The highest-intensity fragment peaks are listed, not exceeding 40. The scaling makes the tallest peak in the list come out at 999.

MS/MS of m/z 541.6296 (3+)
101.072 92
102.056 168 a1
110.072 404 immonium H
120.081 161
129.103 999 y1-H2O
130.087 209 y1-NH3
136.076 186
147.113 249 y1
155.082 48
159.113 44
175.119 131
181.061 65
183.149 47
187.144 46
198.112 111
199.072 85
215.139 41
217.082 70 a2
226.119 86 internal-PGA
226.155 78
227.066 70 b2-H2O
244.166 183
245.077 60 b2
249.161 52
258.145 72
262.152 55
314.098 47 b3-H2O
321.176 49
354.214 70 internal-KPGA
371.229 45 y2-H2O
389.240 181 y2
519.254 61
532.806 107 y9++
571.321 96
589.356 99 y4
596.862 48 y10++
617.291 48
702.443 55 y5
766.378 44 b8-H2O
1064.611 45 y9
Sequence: EDSVKPGAHLTVK(+114.03)K 0.90
Theoretical neutral mass: 1621.8675 Da; Error: -0.3 ppm; Bonds covered: 7 of 13; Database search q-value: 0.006; Organism: Homo sapiens; Measured neutral mass: 1621.867 Da; Order not shown by the fragments: E1-D2, S3-V4, P6-H9, T11-V12

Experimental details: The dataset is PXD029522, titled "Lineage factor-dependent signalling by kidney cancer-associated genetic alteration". Sample: Homo sapiens. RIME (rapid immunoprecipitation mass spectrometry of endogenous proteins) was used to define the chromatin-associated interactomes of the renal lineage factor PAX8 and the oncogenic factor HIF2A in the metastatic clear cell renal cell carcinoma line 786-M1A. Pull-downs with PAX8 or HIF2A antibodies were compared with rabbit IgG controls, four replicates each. Cleavage enzyme: trypsin. The instrument was Q Exactive, and the fragmentation method was HCD.